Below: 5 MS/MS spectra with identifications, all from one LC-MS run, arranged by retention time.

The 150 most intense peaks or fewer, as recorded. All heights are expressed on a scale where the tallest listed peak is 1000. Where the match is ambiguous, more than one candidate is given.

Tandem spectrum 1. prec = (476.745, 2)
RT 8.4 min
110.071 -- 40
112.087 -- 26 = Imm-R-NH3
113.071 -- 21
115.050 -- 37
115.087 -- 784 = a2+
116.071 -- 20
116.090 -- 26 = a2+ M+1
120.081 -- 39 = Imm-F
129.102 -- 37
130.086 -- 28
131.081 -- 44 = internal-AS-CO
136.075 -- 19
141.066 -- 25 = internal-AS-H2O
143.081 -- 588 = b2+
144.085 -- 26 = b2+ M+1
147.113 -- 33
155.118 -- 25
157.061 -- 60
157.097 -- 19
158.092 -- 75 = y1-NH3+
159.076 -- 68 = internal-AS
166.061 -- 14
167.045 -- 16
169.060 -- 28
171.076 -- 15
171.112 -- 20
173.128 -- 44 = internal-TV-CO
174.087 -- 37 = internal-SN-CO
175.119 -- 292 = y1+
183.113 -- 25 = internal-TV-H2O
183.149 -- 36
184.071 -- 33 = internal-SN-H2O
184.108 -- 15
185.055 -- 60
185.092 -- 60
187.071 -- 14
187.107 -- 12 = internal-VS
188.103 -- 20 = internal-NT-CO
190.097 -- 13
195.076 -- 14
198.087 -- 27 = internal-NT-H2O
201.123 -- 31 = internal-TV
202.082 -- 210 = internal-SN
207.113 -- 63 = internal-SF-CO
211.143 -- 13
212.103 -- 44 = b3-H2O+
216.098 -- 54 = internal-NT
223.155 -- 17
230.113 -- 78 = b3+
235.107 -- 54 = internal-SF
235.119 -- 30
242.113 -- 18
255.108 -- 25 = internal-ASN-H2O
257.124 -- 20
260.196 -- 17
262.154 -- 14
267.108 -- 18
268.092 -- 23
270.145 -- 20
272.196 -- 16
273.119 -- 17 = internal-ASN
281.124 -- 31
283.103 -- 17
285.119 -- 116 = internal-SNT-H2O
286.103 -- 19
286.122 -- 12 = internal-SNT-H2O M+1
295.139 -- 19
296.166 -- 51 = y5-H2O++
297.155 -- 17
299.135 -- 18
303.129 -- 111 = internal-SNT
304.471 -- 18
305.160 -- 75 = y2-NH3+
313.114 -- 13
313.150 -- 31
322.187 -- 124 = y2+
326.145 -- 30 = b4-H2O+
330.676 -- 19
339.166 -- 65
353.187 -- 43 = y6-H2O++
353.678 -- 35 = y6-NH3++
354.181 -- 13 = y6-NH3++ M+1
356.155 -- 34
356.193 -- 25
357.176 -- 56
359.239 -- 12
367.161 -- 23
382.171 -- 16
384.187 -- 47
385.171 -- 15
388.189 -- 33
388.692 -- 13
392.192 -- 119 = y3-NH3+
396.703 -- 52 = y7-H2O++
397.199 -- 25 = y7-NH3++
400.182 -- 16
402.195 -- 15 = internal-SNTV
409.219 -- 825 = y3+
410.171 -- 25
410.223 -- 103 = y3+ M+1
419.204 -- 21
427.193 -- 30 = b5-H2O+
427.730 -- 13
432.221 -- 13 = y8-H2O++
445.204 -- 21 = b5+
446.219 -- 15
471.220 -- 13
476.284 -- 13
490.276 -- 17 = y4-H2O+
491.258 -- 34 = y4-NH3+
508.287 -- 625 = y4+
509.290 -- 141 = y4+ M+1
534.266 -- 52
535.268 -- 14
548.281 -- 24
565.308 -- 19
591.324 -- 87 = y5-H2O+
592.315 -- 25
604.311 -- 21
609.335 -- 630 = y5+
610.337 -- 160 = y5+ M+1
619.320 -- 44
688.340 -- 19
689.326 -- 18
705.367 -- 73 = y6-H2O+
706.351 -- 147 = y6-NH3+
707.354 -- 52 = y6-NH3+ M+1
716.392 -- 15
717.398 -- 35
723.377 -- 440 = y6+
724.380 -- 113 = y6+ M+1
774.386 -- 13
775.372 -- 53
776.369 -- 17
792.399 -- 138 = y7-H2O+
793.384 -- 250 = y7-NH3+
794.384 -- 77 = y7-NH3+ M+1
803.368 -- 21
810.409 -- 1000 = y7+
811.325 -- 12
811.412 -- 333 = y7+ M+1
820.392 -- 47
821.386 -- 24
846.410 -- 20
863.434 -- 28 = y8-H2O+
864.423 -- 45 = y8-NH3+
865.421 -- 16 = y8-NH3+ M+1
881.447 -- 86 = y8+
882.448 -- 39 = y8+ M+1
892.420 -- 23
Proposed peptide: AASNTVSFR
Match confidence: very high
Calculated monoisotopic mass: 951.4774 Da
Explained intensity: 82%
Protein: SIMPL domain-containing protein (FJR39_01670, A0ACC7S1W4)
Cleavage: one end was not made by the enzyme

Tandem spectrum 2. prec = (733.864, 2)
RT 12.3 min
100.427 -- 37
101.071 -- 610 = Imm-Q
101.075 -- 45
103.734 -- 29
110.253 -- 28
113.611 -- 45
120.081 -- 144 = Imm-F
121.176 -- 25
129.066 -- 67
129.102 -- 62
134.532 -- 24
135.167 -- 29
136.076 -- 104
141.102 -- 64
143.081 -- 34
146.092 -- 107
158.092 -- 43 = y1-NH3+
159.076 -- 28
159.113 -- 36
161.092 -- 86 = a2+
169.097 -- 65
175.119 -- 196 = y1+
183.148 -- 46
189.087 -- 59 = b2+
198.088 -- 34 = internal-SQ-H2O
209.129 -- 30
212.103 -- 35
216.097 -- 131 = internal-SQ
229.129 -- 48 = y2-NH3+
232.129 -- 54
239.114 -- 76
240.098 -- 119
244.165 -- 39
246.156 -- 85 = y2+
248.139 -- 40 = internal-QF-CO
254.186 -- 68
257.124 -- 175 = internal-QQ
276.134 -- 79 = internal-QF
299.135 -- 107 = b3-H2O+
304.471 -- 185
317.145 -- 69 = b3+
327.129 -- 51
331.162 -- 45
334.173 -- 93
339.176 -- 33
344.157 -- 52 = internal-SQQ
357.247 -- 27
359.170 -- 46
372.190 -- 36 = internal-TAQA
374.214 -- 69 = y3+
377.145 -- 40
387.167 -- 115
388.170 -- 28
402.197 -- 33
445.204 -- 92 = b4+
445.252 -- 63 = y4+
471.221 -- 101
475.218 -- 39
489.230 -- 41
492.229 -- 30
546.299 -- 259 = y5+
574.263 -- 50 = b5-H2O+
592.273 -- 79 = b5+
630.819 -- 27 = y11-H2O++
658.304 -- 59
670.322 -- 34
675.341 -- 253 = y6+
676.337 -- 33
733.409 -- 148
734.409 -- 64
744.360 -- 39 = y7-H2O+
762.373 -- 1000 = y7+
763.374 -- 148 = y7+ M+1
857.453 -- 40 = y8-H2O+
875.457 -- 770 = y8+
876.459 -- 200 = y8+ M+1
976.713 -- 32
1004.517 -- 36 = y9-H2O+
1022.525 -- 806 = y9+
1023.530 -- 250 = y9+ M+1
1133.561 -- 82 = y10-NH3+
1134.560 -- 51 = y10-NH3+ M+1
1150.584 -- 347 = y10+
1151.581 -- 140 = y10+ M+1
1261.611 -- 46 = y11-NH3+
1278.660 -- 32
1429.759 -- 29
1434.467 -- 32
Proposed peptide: TSQQFLSETAQAR
Match confidence: very high
Calculated monoisotopic mass: 1465.7161 Da
Explained intensity: 72%
Protein: Gas vesicle protein GvpC (gvpC, A0ACC7S114)
Cleavage: one end was not made by the enzyme

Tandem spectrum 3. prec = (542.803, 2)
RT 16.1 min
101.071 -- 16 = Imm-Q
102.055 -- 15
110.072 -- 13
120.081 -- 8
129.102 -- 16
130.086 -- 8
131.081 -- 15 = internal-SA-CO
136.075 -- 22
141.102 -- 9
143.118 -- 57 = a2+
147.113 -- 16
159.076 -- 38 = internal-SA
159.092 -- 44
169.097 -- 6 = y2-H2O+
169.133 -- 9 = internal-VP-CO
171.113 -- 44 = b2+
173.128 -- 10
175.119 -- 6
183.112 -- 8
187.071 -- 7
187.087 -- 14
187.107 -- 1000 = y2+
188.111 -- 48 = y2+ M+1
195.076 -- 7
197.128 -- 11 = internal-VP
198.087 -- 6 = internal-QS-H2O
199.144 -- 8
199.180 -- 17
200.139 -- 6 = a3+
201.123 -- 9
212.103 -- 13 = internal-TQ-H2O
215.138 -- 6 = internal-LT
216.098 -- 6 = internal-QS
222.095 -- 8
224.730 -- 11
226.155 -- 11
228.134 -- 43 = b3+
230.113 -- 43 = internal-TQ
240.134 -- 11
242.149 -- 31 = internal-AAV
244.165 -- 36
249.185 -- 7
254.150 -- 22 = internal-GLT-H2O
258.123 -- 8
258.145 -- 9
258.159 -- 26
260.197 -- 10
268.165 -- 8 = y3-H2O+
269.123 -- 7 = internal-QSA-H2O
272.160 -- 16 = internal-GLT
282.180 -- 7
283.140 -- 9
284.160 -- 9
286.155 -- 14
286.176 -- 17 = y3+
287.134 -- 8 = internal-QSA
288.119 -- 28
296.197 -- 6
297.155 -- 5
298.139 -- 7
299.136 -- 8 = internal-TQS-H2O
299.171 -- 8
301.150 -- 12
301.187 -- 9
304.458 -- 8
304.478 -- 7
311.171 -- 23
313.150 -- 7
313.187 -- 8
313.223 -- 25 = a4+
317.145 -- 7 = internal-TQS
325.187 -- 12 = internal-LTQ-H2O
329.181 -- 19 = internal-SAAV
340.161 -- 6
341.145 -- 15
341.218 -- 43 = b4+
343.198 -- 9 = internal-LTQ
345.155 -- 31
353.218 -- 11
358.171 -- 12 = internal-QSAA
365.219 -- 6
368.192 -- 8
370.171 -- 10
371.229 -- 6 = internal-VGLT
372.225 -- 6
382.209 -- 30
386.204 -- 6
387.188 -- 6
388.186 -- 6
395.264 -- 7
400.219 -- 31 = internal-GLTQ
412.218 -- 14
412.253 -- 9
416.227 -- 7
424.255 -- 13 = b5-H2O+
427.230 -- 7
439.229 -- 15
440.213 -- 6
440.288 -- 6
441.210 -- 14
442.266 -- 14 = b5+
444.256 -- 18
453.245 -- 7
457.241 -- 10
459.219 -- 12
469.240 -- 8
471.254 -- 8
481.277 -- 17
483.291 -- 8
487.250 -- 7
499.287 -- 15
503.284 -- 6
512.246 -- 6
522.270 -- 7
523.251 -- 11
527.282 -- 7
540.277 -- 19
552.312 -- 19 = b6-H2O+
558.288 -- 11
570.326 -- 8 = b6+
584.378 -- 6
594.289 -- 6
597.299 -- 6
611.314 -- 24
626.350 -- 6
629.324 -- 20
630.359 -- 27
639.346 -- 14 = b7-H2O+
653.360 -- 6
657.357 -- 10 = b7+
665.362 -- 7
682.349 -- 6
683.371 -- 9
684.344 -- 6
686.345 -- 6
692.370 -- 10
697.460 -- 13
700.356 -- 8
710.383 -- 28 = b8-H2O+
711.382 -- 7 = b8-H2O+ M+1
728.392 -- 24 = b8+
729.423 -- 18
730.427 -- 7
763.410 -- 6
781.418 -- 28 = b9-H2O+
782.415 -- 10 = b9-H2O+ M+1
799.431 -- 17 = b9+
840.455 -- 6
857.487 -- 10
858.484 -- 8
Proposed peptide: AVGLTQSAAVPA
Match confidence: very high
Calculated monoisotopic mass: 1083.5924 Da
Explained intensity: 61%
Protein: Gas vesicle structural protein GvpA (gvpA, A0ACC7S0I8)
Cleavage: one end was not made by the enzyme

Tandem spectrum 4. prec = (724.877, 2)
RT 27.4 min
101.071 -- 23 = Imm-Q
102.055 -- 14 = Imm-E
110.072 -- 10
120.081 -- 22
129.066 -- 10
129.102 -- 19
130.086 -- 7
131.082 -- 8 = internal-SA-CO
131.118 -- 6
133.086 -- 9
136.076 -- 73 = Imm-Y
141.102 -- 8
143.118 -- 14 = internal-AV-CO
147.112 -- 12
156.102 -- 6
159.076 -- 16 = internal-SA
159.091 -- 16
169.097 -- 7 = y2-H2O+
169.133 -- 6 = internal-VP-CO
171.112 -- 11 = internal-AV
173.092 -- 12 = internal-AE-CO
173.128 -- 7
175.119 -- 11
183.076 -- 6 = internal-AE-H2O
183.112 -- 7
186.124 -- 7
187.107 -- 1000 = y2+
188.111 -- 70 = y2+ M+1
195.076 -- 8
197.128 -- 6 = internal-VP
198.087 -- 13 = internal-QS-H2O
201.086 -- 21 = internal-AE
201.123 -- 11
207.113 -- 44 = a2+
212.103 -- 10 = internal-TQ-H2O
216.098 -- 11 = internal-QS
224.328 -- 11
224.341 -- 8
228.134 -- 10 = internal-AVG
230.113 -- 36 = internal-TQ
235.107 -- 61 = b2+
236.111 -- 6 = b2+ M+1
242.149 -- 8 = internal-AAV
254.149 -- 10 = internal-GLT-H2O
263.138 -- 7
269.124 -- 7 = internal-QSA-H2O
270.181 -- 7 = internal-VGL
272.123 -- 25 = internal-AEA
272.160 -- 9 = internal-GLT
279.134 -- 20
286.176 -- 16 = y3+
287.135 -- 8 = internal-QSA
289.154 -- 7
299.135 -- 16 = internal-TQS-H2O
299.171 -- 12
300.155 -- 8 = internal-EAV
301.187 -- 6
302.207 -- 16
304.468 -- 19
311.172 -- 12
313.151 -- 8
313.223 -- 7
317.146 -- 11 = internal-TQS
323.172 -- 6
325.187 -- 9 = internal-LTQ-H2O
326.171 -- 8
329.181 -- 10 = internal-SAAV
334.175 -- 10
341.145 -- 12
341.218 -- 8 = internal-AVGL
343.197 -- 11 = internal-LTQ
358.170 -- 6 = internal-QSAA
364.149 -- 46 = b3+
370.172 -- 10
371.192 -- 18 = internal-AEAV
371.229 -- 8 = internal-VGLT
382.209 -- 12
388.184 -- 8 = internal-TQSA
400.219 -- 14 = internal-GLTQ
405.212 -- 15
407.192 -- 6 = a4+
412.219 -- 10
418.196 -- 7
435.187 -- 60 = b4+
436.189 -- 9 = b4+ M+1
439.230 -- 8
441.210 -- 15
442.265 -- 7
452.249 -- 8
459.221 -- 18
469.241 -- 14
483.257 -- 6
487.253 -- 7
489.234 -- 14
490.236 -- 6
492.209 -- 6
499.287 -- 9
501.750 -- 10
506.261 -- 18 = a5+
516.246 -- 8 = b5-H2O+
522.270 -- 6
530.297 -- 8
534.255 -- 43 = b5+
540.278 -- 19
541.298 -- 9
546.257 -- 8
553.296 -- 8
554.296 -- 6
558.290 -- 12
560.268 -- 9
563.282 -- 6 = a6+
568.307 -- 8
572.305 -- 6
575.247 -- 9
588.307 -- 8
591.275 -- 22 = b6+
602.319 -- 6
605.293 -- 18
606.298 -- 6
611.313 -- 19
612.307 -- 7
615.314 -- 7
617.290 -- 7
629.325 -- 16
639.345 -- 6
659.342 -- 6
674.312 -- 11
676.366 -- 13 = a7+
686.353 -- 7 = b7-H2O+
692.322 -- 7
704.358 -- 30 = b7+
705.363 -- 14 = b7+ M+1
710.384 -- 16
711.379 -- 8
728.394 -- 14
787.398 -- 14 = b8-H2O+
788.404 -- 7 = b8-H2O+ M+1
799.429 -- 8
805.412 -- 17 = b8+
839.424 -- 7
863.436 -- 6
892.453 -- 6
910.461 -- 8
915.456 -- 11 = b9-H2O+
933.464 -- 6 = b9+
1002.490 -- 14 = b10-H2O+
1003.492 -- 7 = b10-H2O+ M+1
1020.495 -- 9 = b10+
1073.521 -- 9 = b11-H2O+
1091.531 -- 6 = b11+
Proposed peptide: YAEAVGLTQSAAVPA selected as M+1
Match confidence: very high
Calculated monoisotopic mass: 1446.7355 Da
Explained intensity: 72%
Protein: Gas vesicle structural protein GvpA (gvpA, A0ACC7S0I8)

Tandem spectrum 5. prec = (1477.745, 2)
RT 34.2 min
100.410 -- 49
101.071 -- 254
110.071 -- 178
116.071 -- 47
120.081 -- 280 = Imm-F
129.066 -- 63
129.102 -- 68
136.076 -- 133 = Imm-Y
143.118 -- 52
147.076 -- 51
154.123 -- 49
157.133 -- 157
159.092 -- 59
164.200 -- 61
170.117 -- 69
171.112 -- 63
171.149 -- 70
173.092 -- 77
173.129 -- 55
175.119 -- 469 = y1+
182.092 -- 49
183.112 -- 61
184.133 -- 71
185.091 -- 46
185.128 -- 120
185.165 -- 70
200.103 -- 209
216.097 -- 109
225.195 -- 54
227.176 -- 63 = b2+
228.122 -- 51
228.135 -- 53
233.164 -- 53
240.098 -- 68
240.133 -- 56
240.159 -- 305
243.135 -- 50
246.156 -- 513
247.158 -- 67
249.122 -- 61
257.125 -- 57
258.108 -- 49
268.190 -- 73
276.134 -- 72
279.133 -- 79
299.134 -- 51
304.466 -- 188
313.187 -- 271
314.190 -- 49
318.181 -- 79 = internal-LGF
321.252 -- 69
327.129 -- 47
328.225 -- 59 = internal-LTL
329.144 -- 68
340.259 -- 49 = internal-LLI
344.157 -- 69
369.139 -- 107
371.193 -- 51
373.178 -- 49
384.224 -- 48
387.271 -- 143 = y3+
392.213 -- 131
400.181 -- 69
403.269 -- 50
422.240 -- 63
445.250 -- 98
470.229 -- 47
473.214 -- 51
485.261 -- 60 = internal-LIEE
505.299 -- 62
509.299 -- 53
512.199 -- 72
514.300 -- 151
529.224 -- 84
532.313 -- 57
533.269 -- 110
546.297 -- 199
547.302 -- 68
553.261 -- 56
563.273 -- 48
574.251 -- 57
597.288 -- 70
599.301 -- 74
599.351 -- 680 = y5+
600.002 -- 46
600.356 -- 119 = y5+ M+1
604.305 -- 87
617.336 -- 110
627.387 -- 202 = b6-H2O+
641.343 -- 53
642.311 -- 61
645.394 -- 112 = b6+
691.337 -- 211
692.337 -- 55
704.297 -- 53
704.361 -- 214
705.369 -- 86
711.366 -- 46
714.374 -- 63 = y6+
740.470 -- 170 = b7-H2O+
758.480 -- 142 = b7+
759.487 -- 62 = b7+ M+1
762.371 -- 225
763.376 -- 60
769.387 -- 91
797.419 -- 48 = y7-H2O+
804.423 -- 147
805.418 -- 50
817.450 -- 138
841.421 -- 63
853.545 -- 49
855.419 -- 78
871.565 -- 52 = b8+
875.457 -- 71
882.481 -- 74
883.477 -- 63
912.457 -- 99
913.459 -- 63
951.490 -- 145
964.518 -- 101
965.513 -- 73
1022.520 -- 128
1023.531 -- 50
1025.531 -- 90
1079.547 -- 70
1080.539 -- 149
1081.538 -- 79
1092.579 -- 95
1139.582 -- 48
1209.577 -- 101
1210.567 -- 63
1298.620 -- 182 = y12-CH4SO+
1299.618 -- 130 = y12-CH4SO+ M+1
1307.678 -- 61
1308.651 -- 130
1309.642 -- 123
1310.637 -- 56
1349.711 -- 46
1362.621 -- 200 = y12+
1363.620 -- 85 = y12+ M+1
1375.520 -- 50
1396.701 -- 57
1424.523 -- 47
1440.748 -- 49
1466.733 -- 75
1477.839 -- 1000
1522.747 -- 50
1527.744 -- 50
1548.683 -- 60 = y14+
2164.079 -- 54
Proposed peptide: LLGFLTLLIEEYGEPSM(+15.99)SETDPDVIR selected as M+1
Match confidence: high
Other candidates: LLGFTLLLIEEYGEPSM(+15.99)SETDPDVIR selected as M+1 [very low]
These differ by one swap of neighbours.
Calculated monoisotopic mass: 2952.4678 Da
Explained intensity: 23%
Protein: Crp/Fnr family transcriptional regulator (FJR39_20520, A0ACC7SAJ8)

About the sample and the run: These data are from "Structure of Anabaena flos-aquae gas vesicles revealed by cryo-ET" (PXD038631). The sample derives from Dolichospermum flos-aquae 04-10. Cross-linking mass spectrometry of purified native gas vesicles from Anabaena flos-aquae, used to support a cryo-electron tomography structure of the gas vesicle shell. Two runs, one per cross-linker (BS3 or DSSO). Purified native gas vesicles in HEPES cross-linked with BS3 or DSSO, quenched with Tris, S-Trap trypsin digestion; nanoLC C18 Aurora column, 43 min gradient, positive mode DDA top-12 on Q Exactive HF. Recorded for this sample: material: purified gas vesicles; treatment: cross-linker BS3. The proteins had been digested by trypsin. Data were collected with HCD fragmentation on Q Exactive HF.